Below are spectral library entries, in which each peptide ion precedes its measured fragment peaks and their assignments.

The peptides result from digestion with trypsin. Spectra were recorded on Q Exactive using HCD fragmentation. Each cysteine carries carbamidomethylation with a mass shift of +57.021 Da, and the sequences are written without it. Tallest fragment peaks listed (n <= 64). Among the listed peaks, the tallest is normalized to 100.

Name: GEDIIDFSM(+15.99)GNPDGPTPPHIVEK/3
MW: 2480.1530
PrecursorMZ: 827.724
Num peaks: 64
110.071 14 immonium H
120.081 10 immonium F
129.102 10 y1-H2O
130.086 5 y1-NH3
136.075 16
141.066 8
147.113 8 y1
159.076 19 a2
171.112 7
175.119 7
187.071 35 b2
199.180 7
201.087 8
201.123 30 DI-CO internal
205.063 6 M(+15.99)G internal
213.085 7 PD internal
229.118 17 DI internal
229.154 7
231.112 7
235.074 6 SM(+15.99) internal
248.140 5
258.145 8 y2-H2O
270.107 6 PDG internal
276.131 8
302.097 100 b3
342.201 7 DII internal
375.222 15 y3
387.187 36 a4
406.136 5 SM(+15.99)GN internal
410.240 9 y7^2
415.183 24 b4
459.204 5
488.301 5 y4
500.269 5
505.214 5
544.320 6
625.365 5 y5
643.842 11 y12^2
644.352 7
646.247 5
673.373 6
722.418 9 y6
723.412 7
736.297 7
765.321 8
775.315 15
783.341 10
793.325 61
811.336 9
818.412 6
819.474 54 y7
821.451 5
846.410 7 y16^2
879.461 8
880.479 5
912.458 7
928.509 7
1034.492 5
1074.592 29 y10
1103.570 6
1268.668 8 y12-H2O
1286.680 32 y12
1287.665 19
1457.720 5 y14
P(correct): 99%

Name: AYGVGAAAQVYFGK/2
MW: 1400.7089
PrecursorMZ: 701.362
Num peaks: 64
110.072 17
120.081 23 immonium F
124.039 22
129.066 7 GA internal
129.102 63 y1-H2O
130.086 10 y1-NH3
133.061 10
136.076 82 immonium Y
147.113 21 y1
157.097 10 GV internal
183.113 10
186.088 7
188.038 11
200.102 17 AQ internal
200.139 7 QV-CO internal
204.134 28 y2
207.112 100 a2
214.119 10 GVG internal
215.139 7
218.150 8
221.092 10 YG internal
228.134 11 QV internal
235.107 64 b2
254.150 6
257.124 8
257.161 6
271.140 19 AAQ internal
285.156 8 GVGA internal
292.129 99 b3
299.172 12 AQV internal
325.187 6
351.202 38 y3
356.193 7
359.192 8
363.203 21 a4
370.208 8 AAQV internal
391.195 7 b4
403.229 9
410.200 6
438.174 6
481.238 6
498.264 9
514.265 49 y4
524.258 8
613.336 19 y5
614.330 7
623.312 9
640.306 7
661.330 8 b8
663.379 8
664.380 8
666.276 10
667.288 9
724.364 6 y6-NH3
741.391 13 y6
753.388 6
765.353 12
766.355 15
812.430 21 y7
883.465 17 y8
953.459 7
954.496 13 y9
1011.524 56 y10
1167.619 13 y12
P(correct): 99%

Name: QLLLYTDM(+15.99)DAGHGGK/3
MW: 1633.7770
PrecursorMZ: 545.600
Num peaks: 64
110.071 13 immonium H
119.049 8
129.066 10 AG internal
129.101 23 y1-H2O
130.086 8 y1-NH3
136.063 7
136.075 100 immonium Y
147.113 10 y1
158.318 6
169.133 6
175.119 10
192.102 9
196.144 23
197.128 36
199.180 31 LL-CO internal
208.576 11
214.154 41 a2
217.082 6 TD internal
224.139 23 b2-H2O
227.175 14 LL internal
237.123 10 YT-CO internal
242.150 19 b2
249.159 22 LY-CO internal
261.155 28 y3
263.069 9 DM(+15.99) internal
265.118 7 YT internal
277.154 10 LY internal
282.873 6
286.149 10
301.904 9
337.222 29 b3-H2O
338.209 19 b3-NH3
355.232 15 b3
362.671 6 y8-CH4SO^2
394.669 9 y8^2
398.211 14 y4
420.194 11
450.306 26 b4-H2O
452.174 17
452.666 9
455.234 20 y5
461.176 9
461.675 11
470.185 18
470.700 11
471.209 7
502.706 15 y10^2
526.269 27 y6
552.243 6
584.237 15 y11^2
613.366 7 b5-H2O
624.280 7
641.298 28 y7
648.312 6
724.329 12 y8-CH4SO
788.333 15 y8
829.439 10 b7-H2O
839.362 17 y9-CH4SO
840.348 6
852.472 12
903.356 17 y9
940.401 15 y10-CH4SO
1004.407 19 y10
1103.465 6 y11-CH4SO
P(correct): 99%